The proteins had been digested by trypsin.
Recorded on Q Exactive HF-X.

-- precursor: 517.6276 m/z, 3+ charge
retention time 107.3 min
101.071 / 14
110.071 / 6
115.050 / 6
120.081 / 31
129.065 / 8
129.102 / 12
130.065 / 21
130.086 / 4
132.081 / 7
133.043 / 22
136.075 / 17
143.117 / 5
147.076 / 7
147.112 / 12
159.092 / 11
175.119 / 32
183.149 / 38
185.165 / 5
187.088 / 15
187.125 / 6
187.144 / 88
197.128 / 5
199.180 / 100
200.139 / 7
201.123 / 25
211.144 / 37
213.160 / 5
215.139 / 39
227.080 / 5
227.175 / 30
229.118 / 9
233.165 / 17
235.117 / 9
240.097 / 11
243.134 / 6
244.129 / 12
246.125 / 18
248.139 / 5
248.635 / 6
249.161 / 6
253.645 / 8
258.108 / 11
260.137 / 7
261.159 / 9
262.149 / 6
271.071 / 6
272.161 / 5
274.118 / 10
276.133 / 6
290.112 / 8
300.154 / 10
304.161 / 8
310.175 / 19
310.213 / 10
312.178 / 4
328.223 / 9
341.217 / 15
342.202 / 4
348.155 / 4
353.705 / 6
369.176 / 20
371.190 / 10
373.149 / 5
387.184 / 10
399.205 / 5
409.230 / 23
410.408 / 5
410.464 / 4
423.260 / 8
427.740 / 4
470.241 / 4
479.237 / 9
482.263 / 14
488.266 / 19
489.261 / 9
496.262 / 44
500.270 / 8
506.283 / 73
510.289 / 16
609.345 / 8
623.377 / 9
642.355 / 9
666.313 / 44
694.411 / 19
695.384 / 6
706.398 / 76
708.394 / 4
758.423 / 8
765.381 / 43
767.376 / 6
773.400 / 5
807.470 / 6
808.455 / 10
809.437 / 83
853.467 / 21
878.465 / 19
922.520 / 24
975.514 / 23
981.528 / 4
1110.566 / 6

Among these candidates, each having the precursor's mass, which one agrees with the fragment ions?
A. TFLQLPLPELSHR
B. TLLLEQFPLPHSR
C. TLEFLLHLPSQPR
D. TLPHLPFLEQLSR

Choice B (TLLLEQFPLPHSR).

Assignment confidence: confident, 99%
Peak labels:
* 101.071 = Imm-Q
* 110.071 = Imm-H
* 120.081 = Imm-F
* 175.119 = y1
* 187.144 = a2
* 197.128 = b2-H2O
* 215.139 = b2
* 248.635 = y4 2+
* 262.149 = y2
* 310.213 = b3-H2O
* 328.223 = b3
* 353.705 = y6 2+
* 371.190 = internal LEQ
* 399.205 = y3
* 479.237 = y4-NH3
* 482.263 = y8-H2O 2+
* 496.262 = y4
* 609.345 = y5
* 706.398 = y6
* 853.467 = y7
* 981.528 = y8
* 1110.566 = y9